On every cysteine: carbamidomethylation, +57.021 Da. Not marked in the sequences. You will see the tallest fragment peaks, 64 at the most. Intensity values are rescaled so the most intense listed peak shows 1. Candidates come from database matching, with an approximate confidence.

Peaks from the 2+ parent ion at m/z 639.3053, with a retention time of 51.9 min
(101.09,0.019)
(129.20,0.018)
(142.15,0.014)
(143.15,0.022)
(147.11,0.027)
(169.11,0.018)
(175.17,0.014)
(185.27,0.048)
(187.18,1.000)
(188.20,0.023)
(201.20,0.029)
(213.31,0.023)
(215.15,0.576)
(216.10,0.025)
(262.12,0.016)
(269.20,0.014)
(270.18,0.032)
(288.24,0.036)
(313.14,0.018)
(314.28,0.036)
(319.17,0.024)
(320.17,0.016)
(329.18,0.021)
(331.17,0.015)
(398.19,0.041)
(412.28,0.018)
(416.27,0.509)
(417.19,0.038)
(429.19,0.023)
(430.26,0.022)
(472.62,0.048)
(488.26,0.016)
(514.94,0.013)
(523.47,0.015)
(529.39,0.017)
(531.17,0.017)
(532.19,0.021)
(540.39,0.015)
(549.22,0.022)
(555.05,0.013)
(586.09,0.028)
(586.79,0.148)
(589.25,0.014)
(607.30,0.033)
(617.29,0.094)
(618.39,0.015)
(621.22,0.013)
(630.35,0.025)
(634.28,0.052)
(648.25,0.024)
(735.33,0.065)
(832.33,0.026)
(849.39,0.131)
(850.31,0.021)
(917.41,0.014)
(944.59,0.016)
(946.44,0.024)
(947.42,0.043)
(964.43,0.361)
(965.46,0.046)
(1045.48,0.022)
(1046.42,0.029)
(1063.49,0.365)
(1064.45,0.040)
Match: TLVDNTW[+31.9898]PGDK
Confidence: probable
Modified residues: dioxidation on W7; Calculated mass: 1276.5935 Da; Mass error: +2.0 ppm; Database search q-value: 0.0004; Neutral mass: 1276.596 Da; Order not shown by the fragments: T1-L2
Marked peaks:
ion	m/z
y_1	147.11
y_2	262.12
y_3	319.17
y_4	416.27
y_5	634.28
y_6	735.33
y_7	849.39
y_8	964.43
y_9	1063.49
y_9^2	532.19
b_2	215.15
b_3	314.28
b_4	429.19
y_4-H2O	398.19
y_5-NH3	617.29
y_7-NH3	832.33
y_8-H2O	946.44
y_8-NH3	947.42
y_9-H2O	1045.48
y_9-NH3	1046.42
a_2	187.18
precursor-H2O^2	630.35
y_4+i	417.19
y_5-NH3+i	618.39
y_7+i	850.31
y_8+i	965.46
y_9+i	1064.45

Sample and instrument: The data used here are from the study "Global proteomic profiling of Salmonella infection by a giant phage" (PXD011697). The sample was prepared from Salmonella phage SPN3US. Digestion: trypsin. Tandem mass spectra were obtained on Orbitrap Fusion Lumos. Fragment masses are of low resolution, good to about 0.5 m/z.